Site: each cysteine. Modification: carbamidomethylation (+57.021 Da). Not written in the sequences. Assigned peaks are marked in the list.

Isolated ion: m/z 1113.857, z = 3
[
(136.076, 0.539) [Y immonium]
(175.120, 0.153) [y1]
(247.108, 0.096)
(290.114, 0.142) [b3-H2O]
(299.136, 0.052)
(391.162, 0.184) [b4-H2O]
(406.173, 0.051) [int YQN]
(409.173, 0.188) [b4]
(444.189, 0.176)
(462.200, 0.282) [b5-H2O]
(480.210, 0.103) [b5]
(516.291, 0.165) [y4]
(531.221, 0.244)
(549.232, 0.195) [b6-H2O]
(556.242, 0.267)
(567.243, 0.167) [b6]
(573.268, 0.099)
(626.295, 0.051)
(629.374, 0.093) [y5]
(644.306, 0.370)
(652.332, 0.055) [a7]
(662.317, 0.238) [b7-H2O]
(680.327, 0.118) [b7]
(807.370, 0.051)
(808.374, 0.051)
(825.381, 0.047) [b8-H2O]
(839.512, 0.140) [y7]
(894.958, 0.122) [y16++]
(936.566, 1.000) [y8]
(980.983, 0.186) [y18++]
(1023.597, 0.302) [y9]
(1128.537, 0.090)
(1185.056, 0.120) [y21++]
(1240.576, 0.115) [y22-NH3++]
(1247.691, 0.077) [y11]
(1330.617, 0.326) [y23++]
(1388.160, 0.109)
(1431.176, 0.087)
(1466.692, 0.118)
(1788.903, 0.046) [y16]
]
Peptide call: GSYTASIYQNYMGN(deam)SFSGYSHSPPLLQVNR [fairly high, 85%] or another sequence or form [very low, 15%]
Molecular formula: C148H215N39O48S
Cleavages seen: 14 of 29
Source protein: Nuclear factor interleukin-3-regulated protein (NFIL3, Q16649)
Taxon: Homo sapiens

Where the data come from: The sample originates from Homo sapiens. Sample details: strain: U2OS; material: cells; method: Q Exactive HF; fraction: F3. The enzyme used for digestion was trypsin. Fragmentation mode: HCD.